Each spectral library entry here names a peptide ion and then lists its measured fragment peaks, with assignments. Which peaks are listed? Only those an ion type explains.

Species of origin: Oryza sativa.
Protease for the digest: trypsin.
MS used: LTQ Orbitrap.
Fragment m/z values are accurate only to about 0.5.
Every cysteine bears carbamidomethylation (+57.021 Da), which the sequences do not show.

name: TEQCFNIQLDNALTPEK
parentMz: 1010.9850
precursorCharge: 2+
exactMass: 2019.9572
data:
  373.28: 65  # y3
  374.15: 10  # y3 isotope
  474.28: 35  # y4
  519.09: 10  # b4
  658.28: 11  # y6
  763.15: 25  # b6-NH3
  772.31: 23  # y7
  780.24: 16  # b6
  832.07: 11  # y14++
  875.44: 14  # b7-H2O
  876.39: 37  # b7-NH3
  887.27: 65  # y8
  888.43: 11  # y8 isotope
  893.09: 64  # b7
  894.19: 19  # b7 isotope
  896.20: 46  # y15++
  1000.57: 22  # y9
  1001.56: 18  # y9 isotope
  1117.54: 27  # b9-NH3
  1128.58: 100  # y10
  1129.68: 63  # y10 isotope
  1134.50: 12  # b9
  1241.78: 22  # y11
  1249.56: 9  # b10
  1355.70: 56  # y12
  1356.88: 17  # y12 isotope
  1502.74: 22  # y13
  1530.56: 34  # b13-NH3
  1547.51: 33  # b13
  1548.39: 25  # b13 isotope
  1648.53: 65  # b14
  1662.87: 17  # y14
Conf.: very strong, 99%

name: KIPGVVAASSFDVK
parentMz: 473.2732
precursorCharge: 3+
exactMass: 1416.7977
data:
  246.17: 48  # y2
  297.72: 14  # b6++
  333.23: 87  # b7++
  361.28: 8  # y3
  368.65: 100  # b8++
  377.25: 8  # y7++
  412.46: 64  # b9++
  446.76: 26  # b10-H2O++
  455.66: 31  # b10++
  495.35: 68  # b5
  496.22: 8  # b5 isotope
  508.30: 32  # y4
  529.53: 8  # b11++
  577.96: 85  # b12-H2O++
  580.04: 20  # y12-H2O++
  587.08: 52  # b12++
  594.36: 57  # b6
  595.28: 53  # y5
  596.37: 8  # y5 isotope
  636.36: 44  # b13++ or y13-H2O++
  645.39: 6  # y13++
  665.54: 29  # b7
  666.45: 8  # b7 isotope
  682.30: 85  # y6
  683.36: 20  # y6 isotope
  735.38: 31  # y7-H2O
  753.35: 40  # y7
  754.50: 9  # y7 isotope
  806.36: 27  # y8-H2O
  807.56: 14  # y8-H2O isotope
  824.50: 16  # y8
Conf.: very strong, 99%

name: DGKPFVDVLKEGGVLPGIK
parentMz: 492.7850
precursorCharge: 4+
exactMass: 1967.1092
data:
  322.60: 10  # b6++
  414.08: 41  # y4
  448.48: 11  # b13+++
  499.59: 10  # y10++
  527.36: 14  # y5
  545.34: 27  # b5
  556.16: 100  # y11++
  605.74: 17  # y12++ or b11-H2O++
  644.36: 8  # b6
  663.02: 75  # y13++
  721.85: 33  # b14++
Conf.: very strong, 99%